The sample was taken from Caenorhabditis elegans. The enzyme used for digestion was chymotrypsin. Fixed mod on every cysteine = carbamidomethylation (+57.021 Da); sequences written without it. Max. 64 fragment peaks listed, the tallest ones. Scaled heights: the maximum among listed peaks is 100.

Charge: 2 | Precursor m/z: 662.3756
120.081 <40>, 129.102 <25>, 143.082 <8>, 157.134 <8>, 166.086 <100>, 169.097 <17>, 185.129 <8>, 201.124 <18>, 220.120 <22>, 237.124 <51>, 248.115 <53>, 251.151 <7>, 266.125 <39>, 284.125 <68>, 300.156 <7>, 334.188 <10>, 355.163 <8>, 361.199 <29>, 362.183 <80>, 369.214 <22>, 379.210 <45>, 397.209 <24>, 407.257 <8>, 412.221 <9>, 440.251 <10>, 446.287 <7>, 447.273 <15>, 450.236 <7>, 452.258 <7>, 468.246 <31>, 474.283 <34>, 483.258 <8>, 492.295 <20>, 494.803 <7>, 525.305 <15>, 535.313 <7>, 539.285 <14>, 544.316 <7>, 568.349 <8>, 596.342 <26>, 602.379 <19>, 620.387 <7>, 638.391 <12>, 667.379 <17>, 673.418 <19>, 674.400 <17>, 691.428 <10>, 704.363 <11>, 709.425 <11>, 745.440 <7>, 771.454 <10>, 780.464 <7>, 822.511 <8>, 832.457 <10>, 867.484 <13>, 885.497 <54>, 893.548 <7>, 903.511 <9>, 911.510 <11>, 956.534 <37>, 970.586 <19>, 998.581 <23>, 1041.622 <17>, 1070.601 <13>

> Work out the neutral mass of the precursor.
The calculation (m/z − 1.00728) × 2 returns 1322.737 Da.

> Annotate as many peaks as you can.
166.086 → y1+ +F
237.124 → y2+ +A
704.363 → y7+
832.457 → y8+ +K
266.125 → b2+ +QH
379.210 → b3+ +L
492.295 → b4+ +L
620.387 → b5+ +K
903.511 → b8+ +PAD
452.258 → b8++
544.316 → b10++ +IA
248.115 → b2-H2O+
361.199 → b3-H2O+
362.183 → b3-NH3+
474.283 → b4-H2O+
602.379 → b5-H2O+
771.454 → b7-NH3+
885.497 → b8-H2O+
998.581 → b9-H2O+
1070.601 → b10-NH3+
535.313 → b10-H2O++
143.082 → AA internal
157.134 → IA-CO internal
169.097 → PA internal
185.129 → IA internal
251.151 → HL internal
284.125 → PAD internal
300.156 → ADI internal
397.209 → PADI internal
412.221 → KPAD internal
468.246 → PADIA internal
539.285 → PADIAA internal
120.081 → imm(F)

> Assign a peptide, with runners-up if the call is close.
QHLLKPADIAAF
P(correct): 95%

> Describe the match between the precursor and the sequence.
The mass error is +1.5 ppm, as the calculated m/z is 662.3746.

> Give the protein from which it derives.
Putative nudix hydrolase 7 (ndx-7, P91148), residues 273 to 284.